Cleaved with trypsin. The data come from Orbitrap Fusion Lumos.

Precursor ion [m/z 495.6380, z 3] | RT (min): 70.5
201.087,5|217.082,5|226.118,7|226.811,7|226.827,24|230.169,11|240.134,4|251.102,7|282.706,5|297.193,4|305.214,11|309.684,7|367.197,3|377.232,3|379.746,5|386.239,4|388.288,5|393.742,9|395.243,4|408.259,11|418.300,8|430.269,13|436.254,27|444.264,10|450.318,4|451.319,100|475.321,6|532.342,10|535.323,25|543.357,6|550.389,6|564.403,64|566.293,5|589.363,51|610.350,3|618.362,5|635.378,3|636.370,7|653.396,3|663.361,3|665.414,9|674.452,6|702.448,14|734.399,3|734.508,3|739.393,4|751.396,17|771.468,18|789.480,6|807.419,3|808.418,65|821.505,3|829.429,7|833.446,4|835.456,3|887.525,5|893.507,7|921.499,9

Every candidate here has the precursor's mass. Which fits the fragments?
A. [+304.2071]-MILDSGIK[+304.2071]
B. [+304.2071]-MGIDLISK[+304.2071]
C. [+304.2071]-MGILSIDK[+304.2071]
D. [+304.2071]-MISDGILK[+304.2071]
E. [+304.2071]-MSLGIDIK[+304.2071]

D fits best. How many b and y ions match? 5 for A, 2 for B, 2 for C, 9 for D and 6 for E.

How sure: 98%
Fragment annotation: 451.319 is y_1, 808.418 is b_5, 564.403 is y_2, 436.254 is b_1, 751.396 is b_4, 408.259 is a_1, 305.214 is cleaved tag, 921.499 is b_6, 636.370 is b_3, 893.507 is a_6, 282.706 is y_2^2, 618.362 is b_3-H2O, 734.508 is y_4